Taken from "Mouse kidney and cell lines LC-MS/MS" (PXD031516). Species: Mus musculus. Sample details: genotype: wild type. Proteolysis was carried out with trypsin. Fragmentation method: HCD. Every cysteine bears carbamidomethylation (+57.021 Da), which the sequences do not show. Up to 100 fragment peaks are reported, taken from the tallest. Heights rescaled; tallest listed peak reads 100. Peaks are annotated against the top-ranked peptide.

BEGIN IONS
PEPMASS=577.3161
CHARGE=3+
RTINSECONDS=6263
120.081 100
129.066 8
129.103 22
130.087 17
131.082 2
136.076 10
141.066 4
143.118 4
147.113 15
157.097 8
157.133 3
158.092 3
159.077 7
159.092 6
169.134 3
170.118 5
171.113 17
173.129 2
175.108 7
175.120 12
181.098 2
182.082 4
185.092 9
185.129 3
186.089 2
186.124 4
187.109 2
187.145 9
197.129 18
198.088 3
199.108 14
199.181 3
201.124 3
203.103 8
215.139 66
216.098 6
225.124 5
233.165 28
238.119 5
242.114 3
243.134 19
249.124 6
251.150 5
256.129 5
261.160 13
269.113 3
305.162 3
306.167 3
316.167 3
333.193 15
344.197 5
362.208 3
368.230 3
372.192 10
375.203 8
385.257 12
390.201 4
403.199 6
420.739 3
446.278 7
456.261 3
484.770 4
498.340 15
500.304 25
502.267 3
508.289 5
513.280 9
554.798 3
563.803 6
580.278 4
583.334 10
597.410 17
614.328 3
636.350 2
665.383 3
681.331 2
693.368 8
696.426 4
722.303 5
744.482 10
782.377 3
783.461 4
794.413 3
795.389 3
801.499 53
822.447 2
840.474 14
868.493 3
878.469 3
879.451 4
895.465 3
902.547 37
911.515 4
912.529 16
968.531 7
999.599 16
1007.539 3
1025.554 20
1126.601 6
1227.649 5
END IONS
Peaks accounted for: F immonium = 120.081; GA internal = 129.066; y1-H2O = 129.103; y1-NH3 = 130.087; TG-CO internal = 131.082; TG-H2O internal = 141.066; y1 = 147.113; TG internal = 159.077; W immonium = 159.092; SL-CO internal = 173.129; TT-CO internal = 175.108; TT-H2O internal = 185.092; GGA internal = 186.089; TGG-H2O internal = 198.088; SL internal = 201.124; TT internal = 203.103; a2 = 215.139; TGG internal = 216.098; b2-H2O = 225.124; IF-CO internal = 233.165; b2 = 243.134; LH internal = 251.150; IF internal = 261.160; y2-NH3 = 316.167; y2 = 333.193; a3 = 362.208; b3-H2O = 372.192; b3 = 390.201; y7(2+) = 420.739; y3 = 446.278; y8(2+) = 456.261; y9(2+) = 484.770; y10(2+) = 513.280; y11-H2O(2+) = 554.798; y11(2+) = 563.803; y4 = 583.334; y12(2+) = 614.328; y5 = 696.426; y7 = 840.474; y8 = 911.515; y9 = 968.531; y10-H2O = 1007.539; y10 = 1025.554; y11 = 1126.601; y12 = 1227.649
Best hit: EIFLTTGGAGSLHLWK
Chance of being right: 0.99
Competing matches: -
Monoisotopic mass: 1728.9199 Da
Intensity explained: 54%
Cleavages seen: 13 of 15
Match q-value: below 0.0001
Protein: Dynein axonemal assembly factor 10 (Dnaaf10, Q8BGF3)
Species: Mus musculus